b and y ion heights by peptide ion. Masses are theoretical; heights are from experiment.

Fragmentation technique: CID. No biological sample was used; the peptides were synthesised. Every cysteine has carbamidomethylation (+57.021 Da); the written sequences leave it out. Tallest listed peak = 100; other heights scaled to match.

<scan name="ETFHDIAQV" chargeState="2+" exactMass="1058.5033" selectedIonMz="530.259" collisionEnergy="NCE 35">
<masses>231.098 246.145 258.116 317.182 372.172 378.166 407.690 415.214 430.266 465.738 471.719 515.225 545.293 630.252 682.352 743.336 814.373 829.420 930.468 942.432</masses>
<heights>3 19 1 12 1 1 12 4 3 12 83 5 1 2 1 16 31 3 100 13</heights>
<ion>"b2" "y2" "b4++" "y3" "b6++" "b3" "b7++" "y7++" "y4" "y8++" "b8++" "b4" "y5" "b5" "y6" "b6" "b7" "y7" "y8" "b8"</ion>
</scan>

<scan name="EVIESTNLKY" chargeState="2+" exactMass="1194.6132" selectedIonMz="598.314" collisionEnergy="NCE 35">
<masses>182.081 229.118 310.176 342.202 363.195 423.260 427.716 471.245 484.258 507.777 533.793 537.303 558.277 638.351 659.325 725.383 773.368 854.425 886.452 967.509 1014.547 1066.578</masses>
<heights>30 20 58 10 1 16 5 11 70 14 1 22 4 27 2 100 5 91 41 63 34 1</heights>
<ion>"y1" "b2" "y2" "b3" "y6++" "y3" "y7++" "b4" "y8++" "b9++" "y9++" "y4" "b5" "y5" "b6" "y6" "b7" "y7" "b8" "y8" "b9" "y9"</ion>
</scan>

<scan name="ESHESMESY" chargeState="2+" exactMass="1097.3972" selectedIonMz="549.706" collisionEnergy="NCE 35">
<masses>182.081 217.082 269.113 351.132 354.141 398.156 415.653 441.669 459.169 483.183 485.185 529.196 570.215 616.228 701.256 745.271 830.299 882.330 917.331 969.362</masses>
<heights>55 2 99 1 2 13 2 18 26 4 1 4 5 2 21 3 100 9 94 1</heights>
<ion>"y1" "b2" "y2" "b6++" "b3" "y3" "b7++" "y7++" "b8++" "b4" "y8++" "y4" "b5" "y5" "b6" "y6" "b7" "y7" "b8" "y8"</ion>
</scan>

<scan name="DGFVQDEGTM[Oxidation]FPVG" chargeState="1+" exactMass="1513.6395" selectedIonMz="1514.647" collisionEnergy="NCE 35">
<masses>547.251 566.264 662.278 667.312 724.333 791.321 848.342 853.376 949.390 968.403 1096.425 1096.462 1195.530 1243.494 1340.546 1342.598 1399.620 1439.615</masses>
<heights>1 1 1 2 4 3 2 6 7 7 31 31 4 100 2 1 3 41</heights>
<ion>"b5" "y5" "b6" "y6" "y7" "b7" "b8" "y8" "b9" "y9" "b10" "y10" "y11" "b11" "b12" "y12" "y13" "b13"</ion>
</scan>